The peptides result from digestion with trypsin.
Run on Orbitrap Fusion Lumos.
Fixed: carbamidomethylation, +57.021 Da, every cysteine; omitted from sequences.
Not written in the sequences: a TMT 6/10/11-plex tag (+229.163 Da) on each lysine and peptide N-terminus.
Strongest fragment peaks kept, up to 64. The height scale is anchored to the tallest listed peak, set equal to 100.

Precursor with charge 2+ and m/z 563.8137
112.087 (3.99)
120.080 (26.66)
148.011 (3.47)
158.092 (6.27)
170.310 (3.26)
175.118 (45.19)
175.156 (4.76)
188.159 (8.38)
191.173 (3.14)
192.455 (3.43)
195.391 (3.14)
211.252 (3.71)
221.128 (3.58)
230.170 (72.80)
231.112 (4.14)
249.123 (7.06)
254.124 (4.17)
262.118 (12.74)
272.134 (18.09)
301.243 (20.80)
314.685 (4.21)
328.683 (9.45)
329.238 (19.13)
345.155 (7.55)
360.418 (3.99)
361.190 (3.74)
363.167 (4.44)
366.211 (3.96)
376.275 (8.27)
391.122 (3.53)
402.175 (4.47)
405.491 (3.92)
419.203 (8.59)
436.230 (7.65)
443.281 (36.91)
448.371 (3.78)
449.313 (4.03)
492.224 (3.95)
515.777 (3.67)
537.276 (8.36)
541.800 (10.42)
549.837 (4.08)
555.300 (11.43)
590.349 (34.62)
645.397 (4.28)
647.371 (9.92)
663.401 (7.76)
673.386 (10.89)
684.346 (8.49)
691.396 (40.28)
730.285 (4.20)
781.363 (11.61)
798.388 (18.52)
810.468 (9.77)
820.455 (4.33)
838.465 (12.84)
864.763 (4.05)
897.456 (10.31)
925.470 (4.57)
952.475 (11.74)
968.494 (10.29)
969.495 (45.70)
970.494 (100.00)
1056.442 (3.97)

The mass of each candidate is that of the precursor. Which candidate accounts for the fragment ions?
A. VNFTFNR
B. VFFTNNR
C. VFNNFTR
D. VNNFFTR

Pick A, VNFTFNR. Match counts for b and y ions: 10 for A, 4 for B, 5 for C and 5 for D.

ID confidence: very high
Matched peaks: {"175.12": "y1", "436.23": "y3", "537.28": "y4", "684.35": "y5", "798.39": "y6", "329.24": "b1", "443.28": "b2", "590.35": "b3", "691.40": "b4", "838.47": "b5", "158.09": "y1-NH3", "272.13": "y2-NH3", "419.20": "y3-NH3", "781.36": "y6-NH3", "673.39": "b4-H2O", "820.46": "b5-H2O", "301.24": "a1", "663.40": "a4", "810.47": "a5", "555.30": "p-NH3++", "221.13": "int. FT-CO", "231.11": "int. FT-H2O", "249.12": "int. FT", "262.12": "int. NF", "345.16": "int. NFT-H2O", "363.17": "int. NFT", "112.09": "immonium R-NH3", "120.08": "immonium F", "230.17": "tag ion"}